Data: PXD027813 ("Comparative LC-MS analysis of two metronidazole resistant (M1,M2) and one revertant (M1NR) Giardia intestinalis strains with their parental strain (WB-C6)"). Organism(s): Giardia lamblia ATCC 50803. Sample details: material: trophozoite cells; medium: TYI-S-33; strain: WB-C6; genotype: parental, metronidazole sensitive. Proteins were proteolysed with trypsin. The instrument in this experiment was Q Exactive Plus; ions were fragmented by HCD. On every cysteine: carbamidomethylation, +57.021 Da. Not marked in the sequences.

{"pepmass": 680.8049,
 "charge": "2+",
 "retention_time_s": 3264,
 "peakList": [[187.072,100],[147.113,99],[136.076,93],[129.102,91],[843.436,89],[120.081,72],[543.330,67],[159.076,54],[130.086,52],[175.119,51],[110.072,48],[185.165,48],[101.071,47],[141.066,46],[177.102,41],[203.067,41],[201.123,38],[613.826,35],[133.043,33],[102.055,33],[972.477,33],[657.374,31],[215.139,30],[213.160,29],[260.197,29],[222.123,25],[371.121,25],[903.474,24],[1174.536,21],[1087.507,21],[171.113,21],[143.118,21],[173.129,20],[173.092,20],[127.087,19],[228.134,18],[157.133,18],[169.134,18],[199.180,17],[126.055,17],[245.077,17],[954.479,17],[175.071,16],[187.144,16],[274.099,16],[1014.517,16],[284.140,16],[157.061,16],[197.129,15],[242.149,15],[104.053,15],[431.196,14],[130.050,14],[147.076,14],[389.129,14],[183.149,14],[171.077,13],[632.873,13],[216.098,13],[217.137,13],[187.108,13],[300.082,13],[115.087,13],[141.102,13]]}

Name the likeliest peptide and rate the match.
ADSDEGENPWLK (prob. 0.99)

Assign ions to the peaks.
imm(E) at 102.055; y_1-H2O at 129.102; y_1-NH3 at 130.086; y_1 at 147.113; a_2 at 159.076; b_2 at 187.072; y_2 at 260.197; b_4-H2O at 371.121; b_4 at 389.129; y_4 at 543.330; y_5 at 657.374; y_7 at 843.436; y_8 at 972.477; y_9 at 1087.507; y_10 at 1174.536

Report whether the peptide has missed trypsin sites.
None present.

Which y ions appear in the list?
y1, y2, y4, y5, y7, y8, y9 and y10.